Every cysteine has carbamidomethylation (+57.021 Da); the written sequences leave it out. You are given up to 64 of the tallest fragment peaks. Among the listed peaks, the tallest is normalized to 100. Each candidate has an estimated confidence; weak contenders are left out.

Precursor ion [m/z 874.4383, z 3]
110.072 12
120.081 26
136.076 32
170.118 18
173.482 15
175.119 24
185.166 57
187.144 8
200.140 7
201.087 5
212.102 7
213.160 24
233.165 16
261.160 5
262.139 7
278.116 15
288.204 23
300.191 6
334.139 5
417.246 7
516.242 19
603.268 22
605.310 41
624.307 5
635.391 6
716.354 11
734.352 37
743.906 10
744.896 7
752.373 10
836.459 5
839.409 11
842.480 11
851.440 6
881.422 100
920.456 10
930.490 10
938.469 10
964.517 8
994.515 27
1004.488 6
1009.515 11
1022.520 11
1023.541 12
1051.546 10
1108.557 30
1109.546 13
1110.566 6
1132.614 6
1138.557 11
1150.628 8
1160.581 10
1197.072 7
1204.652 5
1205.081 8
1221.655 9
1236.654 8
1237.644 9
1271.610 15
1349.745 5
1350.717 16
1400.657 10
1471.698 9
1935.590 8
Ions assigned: {"y1+": 175.119, "y2+": 288.204, "y3+": 417.246, "y5+": 605.310, "y6+": 734.352, "y7+": 881.422, "y8+": 994.515, "y9+": 1108.557, "y10+": 1271.610, "y11+": 1400.657, "y12+": 1471.698, "y20++": 1205.081, "b2+": 213.160, "b3+": 300.191, "b7+": 836.459, "b8+": 964.517, "b9+": 1051.546, "b10+": 1150.628, "b11+": 1221.655, "b12+": 1350.717, "b10-H2O+": 1132.614, "b11-NH3+": 1204.652, "a2+": 185.166, "int AE": 201.087, "int IF-CO": 233.165, "int IF": 261.160, "int YN": 278.116, "int FEG": 334.139, "imm H": 110.072, "imm F": 120.081, "imm Y": 136.076}
Best hit: IVSAK[hydroxyisobutyryl]NHQSVAEYNIFEGMELR (probable)
Mass error: -0.9 ppm; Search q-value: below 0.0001; From protein: Dihydropyrimidinase-related protein 3 (Dpysl3, Q62188); Organism: Mus musculus; Order not shown by the fragments: I1-V2, A4-H7, G18-M19

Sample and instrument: Sample organism: Mus musculus. Protease: trypsin. Instrument: Q Exactive Plus, HCD.